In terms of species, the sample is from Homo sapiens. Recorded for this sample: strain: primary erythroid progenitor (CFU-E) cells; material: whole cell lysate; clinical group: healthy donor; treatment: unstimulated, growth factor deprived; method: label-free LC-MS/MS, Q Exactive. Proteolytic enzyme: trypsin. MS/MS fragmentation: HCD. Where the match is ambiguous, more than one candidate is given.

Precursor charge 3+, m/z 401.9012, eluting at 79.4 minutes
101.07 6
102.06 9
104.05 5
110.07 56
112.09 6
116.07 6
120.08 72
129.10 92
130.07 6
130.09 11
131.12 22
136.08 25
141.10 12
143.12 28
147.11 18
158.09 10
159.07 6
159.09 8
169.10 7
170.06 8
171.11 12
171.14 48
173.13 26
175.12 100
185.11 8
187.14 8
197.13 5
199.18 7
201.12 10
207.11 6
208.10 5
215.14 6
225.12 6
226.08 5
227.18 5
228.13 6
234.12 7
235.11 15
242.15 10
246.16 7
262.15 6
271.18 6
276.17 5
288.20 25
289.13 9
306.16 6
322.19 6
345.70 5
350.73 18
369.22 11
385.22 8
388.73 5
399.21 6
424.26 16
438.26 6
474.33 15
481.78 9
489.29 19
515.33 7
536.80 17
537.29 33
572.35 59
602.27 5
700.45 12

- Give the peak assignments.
  y1 175.12; y2 288.20; y4 515.33; y5 572.35; y6 700.45; y6^2+ 350.73; y7^2+ 424.26; y8^2+ 481.78; b2 242.15; y1-NH3 158.09; y2-NH3 271.18; y9-H2O^2+ 536.80; y9-NH3^2+ 537.29; b2-NH3 225.12; imm Q 101.07; imm R-NH3 112.09; imm F 120.08

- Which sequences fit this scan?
  LQDFKGNILR
Confidence: secure

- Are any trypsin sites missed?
  Yes: after K5 (1 in all).

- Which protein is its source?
  DNA damage-binding protein 2 (DDB2, Q92466), residues 183 to 192.

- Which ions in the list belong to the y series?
  y1, y2, y4, y5, y6, y7 and y8.

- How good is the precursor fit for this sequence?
  From the calculated m/z, 401.8997, an error of +3.8 ppm follows.